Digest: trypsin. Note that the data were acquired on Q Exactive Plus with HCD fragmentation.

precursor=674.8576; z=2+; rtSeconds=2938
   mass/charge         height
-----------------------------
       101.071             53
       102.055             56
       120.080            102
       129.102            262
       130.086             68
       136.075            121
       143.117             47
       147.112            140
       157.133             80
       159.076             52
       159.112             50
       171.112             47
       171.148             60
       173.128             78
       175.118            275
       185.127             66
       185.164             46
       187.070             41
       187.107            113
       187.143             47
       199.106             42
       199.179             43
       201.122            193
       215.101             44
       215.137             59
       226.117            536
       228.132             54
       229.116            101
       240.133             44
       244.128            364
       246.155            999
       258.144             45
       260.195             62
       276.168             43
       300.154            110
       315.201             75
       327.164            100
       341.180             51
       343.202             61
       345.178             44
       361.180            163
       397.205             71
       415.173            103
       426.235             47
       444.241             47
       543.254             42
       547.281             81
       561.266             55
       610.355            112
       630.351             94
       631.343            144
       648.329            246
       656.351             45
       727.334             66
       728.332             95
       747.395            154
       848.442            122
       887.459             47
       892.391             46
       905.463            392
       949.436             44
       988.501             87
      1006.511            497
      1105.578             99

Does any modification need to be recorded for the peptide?
Negative.

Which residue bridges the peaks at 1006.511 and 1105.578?
The difference is 99.067, which corresponds to valine (V), residue mass 99.068.

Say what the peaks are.
246.16 -> y2; 226.12 -> b3-H2O; 1006.51 -> y10; 905.46 -> y9; 244.13 -> b3; 175.12 -> y1; 648.33 -> y6; 201.12 -> internal-VT; 361.18 -> y3; 747.40 -> y7; 848.44 -> y8; 187.11 -> internal-SV; 1105.58 -> y11; 988.50 -> y10-H2O; 547.28 -> y5; 173.13 -> internal-VT-CO; 159.08 -> internal-TG; 159.11 -> internal-SV-CO; 444.24 -> b5; 887.46 -> y9-H2O; 426.24 -> b5-H2O; 258.14 -> internal-VTG; 215.10 -> internal-VD; 240.13 -> internal-VTG-H2O; 187.07 -> internal-DA

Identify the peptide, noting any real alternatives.
- GSVVTGTVTSVDAR (prob. 0.99)